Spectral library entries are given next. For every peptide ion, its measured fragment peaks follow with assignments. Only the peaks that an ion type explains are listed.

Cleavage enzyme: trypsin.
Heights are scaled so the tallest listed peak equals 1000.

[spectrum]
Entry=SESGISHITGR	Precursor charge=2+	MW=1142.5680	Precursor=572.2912
Ion m/z, I(rel), assignment
145.061, 240, internal SG
158.092, 122, y_1-NH3
175.119, 787, y_1
189.087, 537, a_2
217.081, 675, b_2
225.098, 145, internal SH
232.142, 113, y_2
292.169, 235, y_5++
333.189, 386, y_3
335.687, 180, y_6++
343.125, 260, b_4-H2O
361.135, 125, b_4
446.272, 380, y_4
464.253, 211, y_9++
583.332, 317, y_5
670.364, 1000, y_6
840.464, 340, y_8
Conf.: confident

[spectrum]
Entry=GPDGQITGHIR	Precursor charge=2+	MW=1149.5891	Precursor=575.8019
Ion m/z, I(rel), assignment
127.086, 1000, a_2
155.081, 505, b_2
158.093, 312, y_1-NH3
175.119, 732, y_1
252.099, 164, b_3-H2O
270.108, 401, b_3
288.202, 182, y_2
327.126, 149, b_4
398.169, 162, internal PDGQ
438.161, 175, b_5-NH3
482.282, 338, y_4
583.331, 764, y_5
696.413, 754, y_6
824.472, 151, y_7
864.473, 161, y_8-NH3
881.491, 525, y_8
996.519, 484, y_9
Conf.: confident

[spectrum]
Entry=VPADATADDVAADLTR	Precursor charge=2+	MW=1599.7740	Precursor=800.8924
Ion m/z, I(rel), assignment
141.102, 359, internal PA-CO
158.092, 93, y_1-NH3
169.097, 423, internal PA
169.133, 442, a_2
171.113, 288, internal VA
175.119, 665, y_1
197.128, 418, b_2
268.165, 140, b_3
284.124, 1000, internal PAD
355.161, 533, internal PADA
383.192, 231, b_4
389.251, 489, y_3
426.235, 124, a_5
454.227, 99, b_5
456.211, 124, internal PADAT
575.314, 134, y_5
646.351, 371, y_6
742.356, 134, y_15-H2O++
745.421, 489, y_7
751.357, 148, y_15++
860.445, 463, y_8
975.473, 519, y_9
1046.509, 781, y_10
1147.558, 688, y_11
1218.596, 401, y_12
1333.622, 425, y_13
1404.662, 448, y_14
Conf.: confident

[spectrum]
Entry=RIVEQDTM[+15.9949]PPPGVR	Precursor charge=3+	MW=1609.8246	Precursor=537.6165
Ion m/z, I(rel), assignment
127.087, 137, b_2-NH3++
155.082, 47, internal PG
158.092, 45, y_1-NH3
175.119, 266, y_1
263.161, 187, y_5++
270.192, 58, b_2
311.688, 188, y_6++
341.265, 50, a_3
369.261, 241, b_3
411.233, 55, y_4-NH3
428.262, 221, y_4
498.304, 265, b_4
508.290, 80, y_5-NH3
525.316, 310, y_5
605.343, 65, y_6-NH3
622.367, 1000, y_6
626.364, 126, b_5
705.405, 62, y_7-CH4SO
741.390, 337, b_6
824.427, 220, b_7-H2O
842.438, 130, b_7
Conf.: confident

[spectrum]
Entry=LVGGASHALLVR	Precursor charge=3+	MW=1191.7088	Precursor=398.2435
Ion m/z, I(rel), assignment
158.092, 119, y_1-NH3
175.119, 690, y_1
185.165, 1000, a_2
186.088, 171, internal GGA
213.160, 126, b_2
214.119, 76, internal VGG
257.161, 112, y_2-NH3
274.188, 101, y_2
354.730, 300, y_6++
387.271, 162, y_3
462.276, 129, y_9++
490.786, 415, y_10++
500.359, 294, y_4
571.394, 814, y_5
708.451, 411, y_6
795.484, 169, y_7
Conf.: confident